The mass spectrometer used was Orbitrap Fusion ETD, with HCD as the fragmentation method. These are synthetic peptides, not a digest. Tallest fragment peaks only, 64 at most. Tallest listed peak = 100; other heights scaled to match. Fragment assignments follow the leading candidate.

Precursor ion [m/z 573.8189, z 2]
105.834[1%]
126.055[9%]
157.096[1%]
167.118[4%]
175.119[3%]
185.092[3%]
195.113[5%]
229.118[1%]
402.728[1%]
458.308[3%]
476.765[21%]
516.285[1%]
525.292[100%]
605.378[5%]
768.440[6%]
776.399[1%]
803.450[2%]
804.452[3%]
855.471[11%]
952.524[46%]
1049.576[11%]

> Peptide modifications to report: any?
No.

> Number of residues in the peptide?
Number of residues: 10.

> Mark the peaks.
175.119 [y1], 458.308 [y4], 605.378 [y5], 768.440 [y6], 855.471 [y7], 952.524 [y8], 476.765 [y8^2], 1049.576 [y9], 525.292 [y9^2], 195.113 [b2], 516.285 [y9-18^2], 167.118 [a2], 157.096 [int(PS-28)], 185.092 [int(PS)]

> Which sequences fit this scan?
{"PPPSYFAIVR": "high, 99%"}

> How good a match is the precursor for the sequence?
m/z (calc) = 573.8189; error = -0.1 ppm.

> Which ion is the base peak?
m/z 525.292 is assigned as y9^2, that is, the last 9 residues (PPSYFAIVR), charge 2+.

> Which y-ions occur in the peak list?
y1, y4, y5, y6, y7, y8 and y9.

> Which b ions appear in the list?
b2.